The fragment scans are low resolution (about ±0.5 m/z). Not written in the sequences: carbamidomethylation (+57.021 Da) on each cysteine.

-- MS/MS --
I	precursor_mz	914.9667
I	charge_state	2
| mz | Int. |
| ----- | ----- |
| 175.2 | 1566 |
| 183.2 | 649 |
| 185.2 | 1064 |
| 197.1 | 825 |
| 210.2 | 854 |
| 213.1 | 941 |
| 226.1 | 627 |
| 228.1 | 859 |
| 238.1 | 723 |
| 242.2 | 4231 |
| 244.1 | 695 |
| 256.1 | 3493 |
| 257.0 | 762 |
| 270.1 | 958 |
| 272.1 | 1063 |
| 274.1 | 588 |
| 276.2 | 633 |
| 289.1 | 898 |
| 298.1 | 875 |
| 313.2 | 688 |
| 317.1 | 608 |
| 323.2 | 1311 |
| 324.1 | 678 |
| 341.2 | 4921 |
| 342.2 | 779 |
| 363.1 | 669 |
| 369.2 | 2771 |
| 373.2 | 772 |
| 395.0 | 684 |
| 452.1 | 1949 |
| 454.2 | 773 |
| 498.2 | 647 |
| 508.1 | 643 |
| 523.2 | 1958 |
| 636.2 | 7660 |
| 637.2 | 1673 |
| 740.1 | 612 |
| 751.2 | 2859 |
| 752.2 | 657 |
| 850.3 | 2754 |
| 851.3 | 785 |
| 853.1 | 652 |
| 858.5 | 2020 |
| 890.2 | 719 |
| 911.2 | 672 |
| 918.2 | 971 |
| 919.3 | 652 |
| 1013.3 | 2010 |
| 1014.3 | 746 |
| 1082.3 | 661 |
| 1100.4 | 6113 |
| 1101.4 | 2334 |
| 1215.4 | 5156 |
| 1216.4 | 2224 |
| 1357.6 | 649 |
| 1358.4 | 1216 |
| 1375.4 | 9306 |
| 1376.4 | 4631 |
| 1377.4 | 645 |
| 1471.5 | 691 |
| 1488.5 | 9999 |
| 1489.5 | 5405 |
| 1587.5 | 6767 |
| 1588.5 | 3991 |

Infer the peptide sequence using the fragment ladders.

The precursor at m/z 914.9667 with charge 2+ has a neutral mass of 1827.919 Da.

From a start of water plus a proton (19.018), the y ions read from the C-terminal end:
y1 175.2: +156.2 = R
y2 289.1: +113.9 = N
y3 452.1: +163.0 = Y
y4 523.2: +71.1 = A
y5 636.2: +113.0 = L/I
y6 751.2: +115.0 = D
y7 850.3: +99.1 = V
y8 1013.3: +163.0 = Y
y9 1100.4: +87.1 = S
y10 1215.4: +115.0 = D
y11 1375.4: +160.0 = C(+57.02)
y12 1488.5: +113.1 = L/I
y13 1587.5: +99.0 = V
Gap from the last y ion to MH+: 241.4 = a mass that would fit K/Q + L/I

b series, read from the N-terminus, beginning at a proton (1.007):
b2 242.2: +241.2 = a mass that would fit K/Q + L/I
b3 341.2: +99.0 = V
b4 454.2: +113.0 = L/I

Sequence with mass gaps: [gap 241.2]VLCDSYVDLAYNR. L is written for L/I.

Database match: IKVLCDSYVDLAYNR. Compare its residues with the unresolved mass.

241.2: IK, 241.179 by calculation
Total: 1827.919 Da calculated, 1827.919 Da from the precursor.

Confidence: very high, 99%
Fragment assignments:
175.2  y1
289.1  y2
452.1  y3
523.2  y4
636.2  y5
751.2  y6
850.3  y7
1013.3  y8
1100.4  y9
1215.4  y10
1375.4  y11
1488.5  y12
1587.5  y13
858.5  y14^2+
242.2  b2
341.2  b3
454.2  b4
272.1  y2-NH3
498.2  y8-H2O^2+
1082.3  y9-H2O
1357.6  y11-H2O
1358.4  y11-NH3
1471.5  y12-NH3
323.2  b3-H2O
313.2  a3
637.2  y5 isotope
752.2  y6 isotope
851.3  y7 isotope
1014.3  y8 isotope
1101.4  y9 isotope
1216.4  y10 isotope
1376.4  y11 isotope
1489.5  y12 isotope
1588.5  y13 isotope